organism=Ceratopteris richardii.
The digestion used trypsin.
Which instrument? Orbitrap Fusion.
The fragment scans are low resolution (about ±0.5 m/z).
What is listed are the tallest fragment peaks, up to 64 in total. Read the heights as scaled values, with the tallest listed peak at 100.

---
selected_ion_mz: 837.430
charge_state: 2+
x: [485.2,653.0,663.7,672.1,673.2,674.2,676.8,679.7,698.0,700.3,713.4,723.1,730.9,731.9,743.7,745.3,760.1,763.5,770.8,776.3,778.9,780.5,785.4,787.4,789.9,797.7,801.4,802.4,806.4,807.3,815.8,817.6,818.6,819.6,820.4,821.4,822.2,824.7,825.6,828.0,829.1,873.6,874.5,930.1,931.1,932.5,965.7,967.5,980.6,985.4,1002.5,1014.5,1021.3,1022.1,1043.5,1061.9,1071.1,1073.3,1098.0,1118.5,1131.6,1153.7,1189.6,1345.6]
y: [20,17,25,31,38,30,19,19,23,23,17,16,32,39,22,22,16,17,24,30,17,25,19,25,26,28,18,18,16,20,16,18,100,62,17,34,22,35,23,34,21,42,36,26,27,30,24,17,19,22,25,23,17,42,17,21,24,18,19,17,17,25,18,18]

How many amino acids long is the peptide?
14 residues in total.

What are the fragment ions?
[(485.2, "y3"), (672.1, "b6"), (801.4, "y6-17"), (818.6, "y6"), (819.6, "y6 13C"), (828.0, "precursor-18^2+"), (967.5, "b9-18"), (985.4, "b9"), (1002.5, "y8"), (1131.6, "y9"), (1189.6, "b11")]

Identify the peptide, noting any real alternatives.
#1 LSLTQEAIEGFYFR - 99%

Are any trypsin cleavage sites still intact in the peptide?
Zero.

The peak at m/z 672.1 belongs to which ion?
m/z 672.1 is b6: the first 6 residues (LSLTQE), charge 1+.

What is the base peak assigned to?
The m/z 818.6 peak is y6, meaning the last 6 residues (EGFYFR), charge 1+.